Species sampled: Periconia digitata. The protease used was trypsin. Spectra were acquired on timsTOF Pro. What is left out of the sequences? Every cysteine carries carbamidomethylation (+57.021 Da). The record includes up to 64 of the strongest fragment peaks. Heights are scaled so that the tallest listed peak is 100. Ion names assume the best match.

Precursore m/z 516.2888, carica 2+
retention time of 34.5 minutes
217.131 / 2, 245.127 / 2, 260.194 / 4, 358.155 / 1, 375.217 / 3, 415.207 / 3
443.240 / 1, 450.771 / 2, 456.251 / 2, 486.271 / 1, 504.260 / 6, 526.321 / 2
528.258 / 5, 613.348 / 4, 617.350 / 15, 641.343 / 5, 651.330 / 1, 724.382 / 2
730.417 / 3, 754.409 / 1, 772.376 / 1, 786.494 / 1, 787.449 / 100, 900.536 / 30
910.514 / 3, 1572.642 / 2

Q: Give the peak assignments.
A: 260.19 -> y2 | 375.22 -> y3 | 504.26 -> y4 | 617.35 -> y5 | 730.42 -> y6 | 787.45 -> y7 | 900.54 -> y8 | 450.77 -> y8++ | 245.13 -> b2 | 772.38 -> b7 | 217.13 -> a2 | 358.16 -> int(LED)

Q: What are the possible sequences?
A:
- MLGLLEDIK (99%)

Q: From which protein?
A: Uncharacterized protein (PDIGIT_LOCUS198, A0A9W4XCX9), residues 112 to 120.

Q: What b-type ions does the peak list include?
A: b2 and b7.

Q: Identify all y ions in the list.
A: y2, y3, y4, y5, y6, y7 and y8.